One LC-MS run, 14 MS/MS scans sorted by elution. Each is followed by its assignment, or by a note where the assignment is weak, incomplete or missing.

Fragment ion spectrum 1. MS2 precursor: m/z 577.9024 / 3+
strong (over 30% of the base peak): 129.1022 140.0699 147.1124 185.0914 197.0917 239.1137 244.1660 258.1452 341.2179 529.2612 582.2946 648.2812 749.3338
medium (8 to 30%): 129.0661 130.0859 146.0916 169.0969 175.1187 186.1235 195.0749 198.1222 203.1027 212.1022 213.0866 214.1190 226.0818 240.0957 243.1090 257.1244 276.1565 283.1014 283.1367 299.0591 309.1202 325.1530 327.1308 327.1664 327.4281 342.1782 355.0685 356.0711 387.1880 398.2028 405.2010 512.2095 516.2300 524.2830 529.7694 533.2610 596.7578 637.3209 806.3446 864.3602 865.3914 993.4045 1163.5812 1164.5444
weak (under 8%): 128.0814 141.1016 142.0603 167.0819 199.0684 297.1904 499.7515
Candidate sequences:
1. ETNVS[+79.9663]KEDTDQEEK, probability 70%
2. ET[+79.9663]NVSKEDTDQEEK, probability 25%
Measured neutral mass: 1730.685 Da
Ions assigned for the first candidate: 147.1124 y1, 276.1565 y2, 405.2010 y3, 203.1027 y3++, 533.2610 y4, 648.2812 y5, 749.3338 y6, 864.3602 y7, 993.4045 y8, 129.1022 y1-H2O, 130.0859 y1-NH3, 258.1452 y2-H2O, 387.1880 y3-H2O, 516.2300 y4-NH3, 213.0866 b2-H2O, 327.1308 b3-H2O

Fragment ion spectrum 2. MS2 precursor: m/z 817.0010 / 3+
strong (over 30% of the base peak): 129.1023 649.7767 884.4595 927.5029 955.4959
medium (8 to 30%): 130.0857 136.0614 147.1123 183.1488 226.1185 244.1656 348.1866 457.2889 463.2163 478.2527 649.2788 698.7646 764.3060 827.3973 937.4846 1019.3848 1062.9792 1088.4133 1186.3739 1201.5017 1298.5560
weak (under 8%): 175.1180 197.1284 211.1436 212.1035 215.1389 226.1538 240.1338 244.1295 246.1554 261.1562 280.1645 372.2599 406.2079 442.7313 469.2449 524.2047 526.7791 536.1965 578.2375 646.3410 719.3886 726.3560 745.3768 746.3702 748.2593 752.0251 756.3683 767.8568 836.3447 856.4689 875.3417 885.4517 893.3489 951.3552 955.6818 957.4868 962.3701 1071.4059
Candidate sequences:
1. KTARPNSEAPLS[+79.9663]GS[+79.9663]EDADDSNK, probability 99%
Chemical formula: C91H151N29O46P2; Measured neutral mass: 2447.981 Da
Ions assigned: 147.1123 y1, 261.1562 y2, 348.1866 y3, 463.2163 y4, 578.2375 y5, 649.2788 y6, 764.3060 y7, 893.3489 y8, 457.2889 b4, 884.4595 b8, 442.7313 b8++, 955.4959 b9, 478.2527 b9++, 526.7791 b10++, 129.1023 y1-H2O, 130.0857 y1-NH3, 244.1295 y2-NH3, 875.3417 y8-H2O, 962.3701 y9-H3PO4, 1019.3848 y10-H3PO4, 698.7646 y13-H3PO4++, 937.4846 b9-H2O, 469.2449 b9-H2O++, 646.3410 b13-H3PO4++, 856.4689 a8, 927.5029 a9, 183.1488 internal PL-CO, 211.1436 internal PL, 212.1035 internal PN

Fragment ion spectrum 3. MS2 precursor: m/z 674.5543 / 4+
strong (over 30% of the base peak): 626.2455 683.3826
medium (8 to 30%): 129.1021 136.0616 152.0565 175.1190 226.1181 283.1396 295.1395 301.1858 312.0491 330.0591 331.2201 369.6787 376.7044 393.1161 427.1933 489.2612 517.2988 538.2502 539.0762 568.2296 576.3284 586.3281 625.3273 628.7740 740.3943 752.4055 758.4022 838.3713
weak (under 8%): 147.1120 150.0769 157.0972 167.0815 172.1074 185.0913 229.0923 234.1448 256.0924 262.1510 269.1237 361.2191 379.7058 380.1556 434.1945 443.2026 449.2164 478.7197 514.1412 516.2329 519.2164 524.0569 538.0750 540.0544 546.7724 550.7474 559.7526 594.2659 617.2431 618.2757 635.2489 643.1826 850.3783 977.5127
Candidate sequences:
1. GAHAHSGPTS[+79.9663]AGSSSVPSPGQPGSPSVSK, probability 30%
2. GAHAHSGPT[+79.9663]SAGSSSVPSPGQPGSPSVSK, probability 20%
3. GAHAHSGPTSAGSSSVPS[+79.9663]PGQPGSPSVSK, probability 10%
4. GAHAHS[+79.9663]GPTSAGSSSVPSPGQPGSPSVSK, probability 10%
Measured neutral mass: 2694.188 Da
Ions assigned for the first candidate: 147.1120 y1, 234.1448 y2, 517.2988 y5, 758.4022 y8, 379.7058 y8++, 618.2757 b7, 850.3783 b28+++, 129.1021 y1-H2O, 586.3281 y6-H2O, 740.3943 y8-H2O, 443.2026 b10-H3PO4++, 478.7197 b11-H3PO4++, 550.7474 b13-H3PO4++, 594.2659 b14-H3PO4++

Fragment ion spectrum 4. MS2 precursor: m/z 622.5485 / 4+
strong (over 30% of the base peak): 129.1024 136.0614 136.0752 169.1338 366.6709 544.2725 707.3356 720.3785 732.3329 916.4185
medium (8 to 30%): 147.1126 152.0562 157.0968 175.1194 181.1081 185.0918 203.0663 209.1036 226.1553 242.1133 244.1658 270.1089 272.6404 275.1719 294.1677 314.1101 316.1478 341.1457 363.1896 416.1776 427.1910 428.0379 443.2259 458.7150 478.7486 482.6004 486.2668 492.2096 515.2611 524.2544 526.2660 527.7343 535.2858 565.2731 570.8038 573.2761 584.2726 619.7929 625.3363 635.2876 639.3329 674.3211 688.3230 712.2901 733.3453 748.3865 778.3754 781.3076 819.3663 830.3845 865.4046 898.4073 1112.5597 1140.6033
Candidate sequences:
1. RHS[+79.9663]ASNLHALAHPVPSPGSC[+57.0215]SPK, probability 65%
2. RHSAS[+79.9663]NLHALAHPVPSPGSC[+57.0215]SPK, probability 35%
Measured neutral mass: 2486.165 Da
Ions assigned for the first candidate: 147.1126 y1, 244.1658 y2, 635.2876 y6, 732.3329 y7, 366.6709 y7++, 819.3663 y8, 916.4185 y9, 458.7150 y9++, 294.1677 b2, 492.2096 b8++, 527.7343 b9++, 584.2726 b10++, 619.7929 b11++, 688.3230 b12++, 129.1024 y1-H2O, 226.1553 y2-H2O, 157.0968 y3-H2O++, 898.4073 y9-H2O, 363.1896 b3-H3PO4, 748.3865 b7-H3PO4, 443.2259 b8-H3PO4++, 478.7486 b9-H3PO4++, 535.2858 b10-H3PO4++, 1140.6033 b11-H3PO4, 570.8038 b11-H3PO4++, 639.3329 b12-H3PO4++, 181.1081 internal HA-CO, 185.0918 internal PS, 209.1036 internal HA, 242.1133 internal SPG

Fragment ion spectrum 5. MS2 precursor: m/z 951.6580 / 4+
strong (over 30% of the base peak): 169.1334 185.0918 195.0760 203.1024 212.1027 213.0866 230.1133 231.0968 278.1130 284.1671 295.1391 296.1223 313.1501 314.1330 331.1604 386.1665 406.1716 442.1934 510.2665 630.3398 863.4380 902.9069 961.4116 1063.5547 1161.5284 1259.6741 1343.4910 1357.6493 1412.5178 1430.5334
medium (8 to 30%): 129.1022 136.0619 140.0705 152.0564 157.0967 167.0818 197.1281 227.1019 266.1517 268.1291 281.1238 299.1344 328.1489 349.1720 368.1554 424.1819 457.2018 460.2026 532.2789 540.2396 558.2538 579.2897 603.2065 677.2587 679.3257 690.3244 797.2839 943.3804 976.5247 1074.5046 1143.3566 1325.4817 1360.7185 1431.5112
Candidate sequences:
1. ETTQPETC[+57.0215]DGHGC[+57.0215]ETVSPSNSATPVSLGVQS[+79.9663]PEHK, probability 90%
Chemical formula: C151H240N45O64PS2; Measured neutral mass: 3802.603 Da
Ions assigned: 510.2665 y4, 677.2587 y5, 961.4116 y8, 1074.5046 y9, 1161.5284 y10, 1357.6493 y12, 679.3257 y12++, 231.0968 b2, 460.2026 b4, 129.1022 y1-H2O, 579.2897 y5-H3PO4, 863.4380 y8-H3PO4, 976.5247 y9-H3PO4, 1063.5547 y10-H3PO4, 532.2789 y10-H3PO4++, 1259.6741 y12-H3PO4, 630.3398 y12-H3PO4++, 1360.7185 y13-H3PO4, 213.0866 b2-H2O, 314.1330 b3-H2O, 442.1934 b4-H2O, 203.1024 a2, 157.0967 internal GV, 167.0818 internal SP-H2O, 169.1334 internal PV-CO, 185.0918 internal SP, 197.1281 internal PV, 212.1027 internal TQ-H2O, 227.1019 internal PE, 230.1133 internal TQ, 281.1238 internal PSN-H2O, 299.1344 internal PSN, 313.1501 internal TTQ-H2O, 328.1489 internal PET, 331.1604 internal TTQ, 386.1665 internal SPSN, 457.2018 internal PSNSA, 558.2538 internal PSNSAT, 603.2065 internal PETC[+57.0215]D

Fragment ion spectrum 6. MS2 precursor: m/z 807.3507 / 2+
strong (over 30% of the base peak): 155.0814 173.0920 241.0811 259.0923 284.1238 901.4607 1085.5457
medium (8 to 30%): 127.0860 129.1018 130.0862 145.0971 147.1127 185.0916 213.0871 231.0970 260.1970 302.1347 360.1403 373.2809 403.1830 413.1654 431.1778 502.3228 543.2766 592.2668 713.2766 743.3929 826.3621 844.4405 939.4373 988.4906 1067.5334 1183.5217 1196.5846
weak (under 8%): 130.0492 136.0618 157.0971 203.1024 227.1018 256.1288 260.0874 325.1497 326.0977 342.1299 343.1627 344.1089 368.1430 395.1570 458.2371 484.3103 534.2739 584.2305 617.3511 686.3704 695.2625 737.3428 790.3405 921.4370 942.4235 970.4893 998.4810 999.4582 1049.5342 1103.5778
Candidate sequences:
1. ATEEPSGTGS[+79.9663]DELIK, probability 98%
Chemical formula: C63H105N16O31P; Measured neutral mass: 1612.687 Da
Ions assigned: 147.1127 y1, 260.1970 y2, 373.2809 y3, 502.3228 y4, 617.3511 y5, 942.4235 y8, 1183.5217 y11, 592.2668 y11++, 173.0920 b2, 302.1347 b3, 431.1778 b4, 129.1018 y1-H2O, 130.0862 y1-NH3, 484.3103 y4-H2O, 686.3704 y6-H3PO4, 743.3929 y7-H3PO4, 844.4405 y8-H3PO4, 901.4607 y9-H3PO4, 988.4906 y10-H3PO4, 1085.5457 y11-H3PO4, 543.2766 y11-H3PO4++, 155.0814 b2-H2O, 284.1238 b3-H2O, 413.1654 b4-H2O, 145.0971 a2, 403.1830 a4, 157.0971 internal PS-CO, 185.0916 internal PS, 203.1024 internal TE-CO, 213.0871 internal TE-H2O, 227.1018 internal EP, 231.0970 internal TE, 241.0811 internal EE-H2O, 259.0923 internal EE, 342.1299 internal TEE-H2O, 343.1627 internal PSGT, 360.1403 internal TEE

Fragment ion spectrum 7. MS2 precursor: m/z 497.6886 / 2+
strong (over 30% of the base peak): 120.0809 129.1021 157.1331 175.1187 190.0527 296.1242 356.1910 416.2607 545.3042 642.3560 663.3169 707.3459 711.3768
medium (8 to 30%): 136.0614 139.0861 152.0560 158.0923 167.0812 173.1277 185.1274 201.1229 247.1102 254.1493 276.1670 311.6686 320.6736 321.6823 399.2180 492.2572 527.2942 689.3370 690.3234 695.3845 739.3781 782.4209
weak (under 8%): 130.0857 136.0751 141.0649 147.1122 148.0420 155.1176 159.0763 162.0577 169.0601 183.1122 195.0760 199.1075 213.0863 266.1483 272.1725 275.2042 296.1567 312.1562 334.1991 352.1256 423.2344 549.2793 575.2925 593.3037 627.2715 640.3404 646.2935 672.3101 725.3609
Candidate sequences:
1. [+42.0106]-M[+15.9949]NTS[+79.9663]FTR, probability 95%
Chemical formula: C37H60N11O17PS; Measured neutral mass: 993.363 Da
Ions assigned: 175.1187 y1, 276.1670 y2, 423.2344 y3, 190.0527 b1, 158.0923 y1-NH3, 492.2572 y4-H3PO4, 593.3037 y5-H3PO4, 707.3459 y6-H3PO4, 162.0577 a1, 120.0809 immonium F

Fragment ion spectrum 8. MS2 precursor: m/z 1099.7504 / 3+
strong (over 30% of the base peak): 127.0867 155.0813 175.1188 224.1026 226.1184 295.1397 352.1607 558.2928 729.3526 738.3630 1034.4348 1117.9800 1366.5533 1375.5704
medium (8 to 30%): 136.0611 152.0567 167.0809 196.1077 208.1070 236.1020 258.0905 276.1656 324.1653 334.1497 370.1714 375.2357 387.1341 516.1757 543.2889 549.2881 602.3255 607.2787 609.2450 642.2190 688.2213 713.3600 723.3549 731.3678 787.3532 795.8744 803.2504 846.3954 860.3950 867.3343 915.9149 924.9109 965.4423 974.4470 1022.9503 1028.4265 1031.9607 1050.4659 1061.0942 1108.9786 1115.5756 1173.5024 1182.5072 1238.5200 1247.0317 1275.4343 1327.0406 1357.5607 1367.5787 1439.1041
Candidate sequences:
1. GPAGS[+79.9663]PC[+57.0215]EEGDDVEEDGTSDLRDEAS[+79.9663]SVTR, probability 55%
2. GPAGS[+79.9663]PC[+57.0215]EEGDDVEEDGTSDLRDEASS[+79.9663]VTR, probability 45%
Measured neutral mass: 3296.229 Da
Ions assigned for the first candidate: 175.1188 y1, 276.1656 y2, 375.2357 y3, 607.2787 y10++, 787.3532 y14++, 155.0813 b2, 226.1184 b3, 602.3255 y6-H3PO4, 731.3678 y7-H3PO4, 846.3954 y8-H3PO4, 1115.5756 y10-H3PO4, 558.2928 y10-H3PO4++, 738.3630 y14-H3PO4++, 795.8744 y15-H3PO4++, 860.3950 y16-H3PO4++, 924.9109 y17-H3PO4++, 974.4470 y18-H3PO4++, 1031.9607 y19-H3PO4++, 1117.9800 y21-H3PO4++, 1182.5072 y22-H3PO4++, 1247.0317 y23-H3PO4++, 1327.0406 y24-H3PO4++, 1375.5704 y25-H3PO4++, 208.1070 b3-H2O, 352.1607 b5-H3PO4, 609.2450 b7-H3PO4, 867.3343 b9-H3PO4, 127.0867 a2, 258.0905 internal PC[+57.0215], 387.1341 internal PC[+57.0215]E, 516.1757 internal PC[+57.0215]EE, 688.2213 internal PC[+57.0215]EEGD

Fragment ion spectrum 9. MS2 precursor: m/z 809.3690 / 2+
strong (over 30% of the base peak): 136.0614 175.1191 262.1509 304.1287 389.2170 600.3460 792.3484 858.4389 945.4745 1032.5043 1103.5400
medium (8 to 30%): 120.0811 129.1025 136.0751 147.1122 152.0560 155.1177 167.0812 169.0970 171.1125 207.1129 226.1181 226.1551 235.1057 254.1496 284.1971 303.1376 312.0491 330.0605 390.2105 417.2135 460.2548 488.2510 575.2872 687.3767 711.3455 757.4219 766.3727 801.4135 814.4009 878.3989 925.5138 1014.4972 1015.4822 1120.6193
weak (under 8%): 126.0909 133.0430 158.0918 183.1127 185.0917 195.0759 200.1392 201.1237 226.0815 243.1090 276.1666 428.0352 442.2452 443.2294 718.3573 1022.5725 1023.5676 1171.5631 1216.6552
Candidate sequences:
1. SFS[+79.9663]LASSGNSPISQR, probability 95%
Chemical formula: C64H105N20O27P; Measured neutral mass: 1616.723 Da
Ions assigned: 175.1191 y1, 390.2105 y3, 600.3460 y5, 687.3767 y6, 801.4135 y7, 858.4389 y8, 945.4745 y9, 1032.5043 y10, 1103.5400 y11, 235.1057 b2, 158.0918 y1-NH3, 1014.4972 y10-H2O, 1015.4822 y10-NH3, 304.1287 b3-H3PO4, 417.2135 b4-H3PO4, 488.2510 b5-H3PO4, 575.2872 b6-H3PO4, 207.1129 a2, 167.0812 internal SP-H2O, 183.1127 internal IS-H2O, 185.0917 internal SP, 201.1237 internal IS, 120.0811 immonium F

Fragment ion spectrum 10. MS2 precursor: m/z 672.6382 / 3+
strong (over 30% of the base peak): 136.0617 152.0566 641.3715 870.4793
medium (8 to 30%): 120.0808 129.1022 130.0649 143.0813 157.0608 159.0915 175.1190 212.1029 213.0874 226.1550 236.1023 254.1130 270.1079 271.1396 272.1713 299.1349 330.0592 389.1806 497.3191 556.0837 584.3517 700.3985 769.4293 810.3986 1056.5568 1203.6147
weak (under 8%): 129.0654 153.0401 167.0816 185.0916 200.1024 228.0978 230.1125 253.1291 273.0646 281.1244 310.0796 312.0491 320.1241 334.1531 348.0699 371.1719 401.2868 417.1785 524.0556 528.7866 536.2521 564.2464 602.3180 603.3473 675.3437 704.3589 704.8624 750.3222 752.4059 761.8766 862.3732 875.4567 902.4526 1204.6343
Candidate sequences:
1. AASS[+79.9663]PDGFFWTQGSPKPR, probability 80%
2. AAS[+79.9663]SPDGFFWTQGSPKPR, probability 20%
Measured neutral mass: 2014.893 Da
Ions assigned for the first candidate: 175.1190 y1, 272.1713 y2, 497.3191 y4, 584.3517 y5, 641.3715 y6, 769.4293 y7, 870.4793 y8, 1056.5568 y9, 528.7866 y9++, 1203.6147 y10, 602.3180 y10++, 704.3589 y12++, 761.8766 y13++, 810.3986 y14++, 143.0813 b2, 230.1125 b3, 752.4059 y7-NH3, 212.1029 b3-H2O, 299.1349 b4-H3PO4, 862.3732 b9-H3PO4, 167.0816 internal SP-H2O, 185.0916 internal SP, 213.0874 internal PD, 226.1550 internal PK, 270.1079 internal PDG, 320.1241 internal DGF, 334.1531 internal FW, 417.1785 internal PDGF, 564.2464 internal PDGFF, 750.3222 internal PDGFFW, 120.0808 immonium F, 159.0915 immonium W, 704.8624 y12++ isotope

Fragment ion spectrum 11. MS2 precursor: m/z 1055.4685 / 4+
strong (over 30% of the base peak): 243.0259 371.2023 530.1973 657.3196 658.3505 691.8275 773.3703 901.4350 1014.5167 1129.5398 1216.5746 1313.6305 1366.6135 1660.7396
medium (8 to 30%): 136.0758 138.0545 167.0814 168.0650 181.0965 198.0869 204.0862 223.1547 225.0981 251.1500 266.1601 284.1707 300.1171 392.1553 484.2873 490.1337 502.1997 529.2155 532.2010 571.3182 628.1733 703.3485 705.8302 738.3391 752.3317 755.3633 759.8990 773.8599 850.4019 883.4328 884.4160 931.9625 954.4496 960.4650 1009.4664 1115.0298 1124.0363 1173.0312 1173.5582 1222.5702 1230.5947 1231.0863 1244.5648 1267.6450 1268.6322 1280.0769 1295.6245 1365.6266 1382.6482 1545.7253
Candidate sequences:
1. QS[+79.9663]PDHPTLGASVLHITENGPTEVDYS[+79.9663]PSDIQDSSLSHK, probability 85%
Chemical formula: C173H270N48O71P2; Measured neutral mass: 4217.845 Da
Ions assigned: 284.1707 y2, 371.2023 y3, 484.2873 y4, 571.3182 y5, 658.3505 y6, 773.3703 y7, 901.4350 y8, 1014.5167 y9, 1129.5398 y10, 1216.5746 y11, 1313.6305 y12, 657.3196 y12++, 266.1601 y2-H2O, 755.3633 y7-H2O, 883.4328 y8-H2O, 884.4160 y8-NH3, 1295.6245 y12-H2O, 1382.6482 y13-H3PO4, 691.8275 y13-H3PO4++, 1545.7253 y14-H3PO4, 1660.7396 y15-H3PO4, 1244.5648 y23-H3PO4++, 198.0869 b2-H3PO4, 490.1337 b4-H2O, 628.1733 b5-NH3, 1365.6266 b13-H2O, 1366.6135 b13-NH3, 752.3317 b14-NH3++, 1173.0312 b22-NH3++, 1222.5702 b23-NH3++, 1280.0769 b24-NH3++, 223.1547 internal LH-CO, 225.0981 internal SH, 251.1500 internal LH, 300.1171 internal PSD, 136.0758 immonium Y

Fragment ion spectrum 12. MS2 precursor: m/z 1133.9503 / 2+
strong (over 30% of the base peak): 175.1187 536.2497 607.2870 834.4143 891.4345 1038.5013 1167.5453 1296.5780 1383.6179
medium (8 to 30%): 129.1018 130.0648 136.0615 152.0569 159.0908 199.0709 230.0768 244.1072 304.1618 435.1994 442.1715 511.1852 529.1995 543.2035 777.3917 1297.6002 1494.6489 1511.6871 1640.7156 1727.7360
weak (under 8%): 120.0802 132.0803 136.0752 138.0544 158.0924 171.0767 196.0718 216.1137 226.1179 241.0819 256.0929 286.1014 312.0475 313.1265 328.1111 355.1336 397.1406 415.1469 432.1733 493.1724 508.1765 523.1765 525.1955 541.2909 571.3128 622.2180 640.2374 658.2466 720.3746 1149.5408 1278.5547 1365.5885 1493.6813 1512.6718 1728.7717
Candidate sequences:
1. GWS[+79.9663]ESEQSEEFGGGIATMER, probability 95%
Chemical formula: C91H136N25O39PS; Measured neutral mass: 2265.886 Da
Ions assigned: 175.1187 y1, 304.1618 y2, 435.1994 y3, 536.2497 y4, 607.2870 y5, 720.3746 y6, 777.3917 y7, 834.4143 y8, 891.4345 y9, 1038.5013 y10, 1167.5453 y11, 1296.5780 y12, 1383.6179 y13, 1511.6871 y14, 1640.7156 y15, 244.1072 b2, 158.0924 y1-NH3, 1149.5408 y11-H2O, 1493.6813 y14-H2O, 1494.6489 y14-NH3, 313.1265 b3-H3PO4, 442.1715 b4-H3PO4, 529.1995 b5-H3PO4, 658.2466 b6-H3PO4, 216.1137 a2, 432.1733 internal SEQS, 120.0802 immonium F, 159.0908 immonium W

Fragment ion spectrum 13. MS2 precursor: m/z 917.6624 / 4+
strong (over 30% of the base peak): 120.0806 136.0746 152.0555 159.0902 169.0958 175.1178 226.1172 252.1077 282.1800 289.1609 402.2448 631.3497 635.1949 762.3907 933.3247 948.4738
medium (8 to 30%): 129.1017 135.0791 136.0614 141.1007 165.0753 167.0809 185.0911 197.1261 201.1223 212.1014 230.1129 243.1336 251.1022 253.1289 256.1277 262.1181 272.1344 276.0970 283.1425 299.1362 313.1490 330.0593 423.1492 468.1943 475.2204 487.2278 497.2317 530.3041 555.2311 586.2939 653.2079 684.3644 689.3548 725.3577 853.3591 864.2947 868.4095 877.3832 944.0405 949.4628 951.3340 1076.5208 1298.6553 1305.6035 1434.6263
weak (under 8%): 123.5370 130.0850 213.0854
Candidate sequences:
1. HNSFS[+79.9663]PNSPQFNVSSPALLEEDNQWMTQINR, probability 45%
2. HNS[+79.9663]FSPNSPQFNVSSPALLEEDNQWMTQINR, probability 45%
Measured neutral mass: 3666.620 Da
Ions assigned for the first candidate: 175.1178 y1, 289.1609 y2, 402.2448 y3, 530.3041 y4, 631.3497 y5, 762.3907 y6, 948.4738 y7, 1076.5208 y8, 1305.6035 y10, 1434.6263 y11, 252.1077 b2, 653.2079 b5, 864.2947 b7, 951.3340 b8, 272.1344 y2-NH3, 468.1943 b4-H2O, 555.2311 b5-H3PO4, 635.1949 b5-H2O, 853.3591 b8-H3PO4, 933.3247 b8-H2O, 141.1007 internal PA-CO, 167.0809 internal SP-H2O, 169.0958 internal PA, 185.0911 internal SP, 212.1014 internal PN, 226.1172 internal PQ, 230.1129 internal TQ, 243.1336 internal LE, 256.1277 internal SPA, 262.1181 internal FN, 282.1800 internal PAL, 299.1362 internal PNS, 313.1490 internal SPQ, 487.2278 internal PQFN, 586.2939 internal PQFNV, 120.0806 immonium F, 159.0902 immonium W

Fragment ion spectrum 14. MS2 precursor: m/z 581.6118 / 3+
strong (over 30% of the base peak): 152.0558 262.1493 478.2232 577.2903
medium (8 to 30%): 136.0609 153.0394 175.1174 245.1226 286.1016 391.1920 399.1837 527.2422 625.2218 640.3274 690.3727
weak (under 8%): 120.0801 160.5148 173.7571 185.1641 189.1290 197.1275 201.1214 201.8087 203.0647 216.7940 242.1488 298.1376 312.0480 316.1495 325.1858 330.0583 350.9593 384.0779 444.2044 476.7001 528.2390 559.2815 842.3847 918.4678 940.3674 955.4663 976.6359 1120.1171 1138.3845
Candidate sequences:
1. SDT[+79.9663]LQISDLLVSESR, probability 90%
2. S[+79.9663]DTLQISDLLVSESR, probability 10%
Chemical formula: C69H120N19O31P; Measured neutral mass: 1741.814 Da
Ions assigned for the first candidate: 175.1174 y1, 262.1493 y2, 391.1920 y3, 478.2232 y4, 577.2903 y5, 690.3727 y6, 203.0647 b2, 384.0779 b3, 625.2218 b5, 940.3674 b8, 245.1226 y2-NH3, 559.2815 y5-H2O, 286.1016 b3-H3PO4, 399.1837 b4-H3PO4, 527.2422 b5-H3PO4, 640.3274 b6-H3PO4, 842.3847 b8-H3PO4, 955.4663 b9-H3PO4, 201.1214 internal IS, 242.1488 internal LQ, 298.1376 internal ISD-H2O, 316.1495 internal ISD, 444.2044 internal QISD

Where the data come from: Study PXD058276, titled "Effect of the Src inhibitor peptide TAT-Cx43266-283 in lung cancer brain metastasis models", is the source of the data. Taxon: Mus musculus. Recorded for this sample: extract: phosphopeptides (titanium dioxide enrichment). Digestion: trypsin. MS/MS acquired on Q Exactive.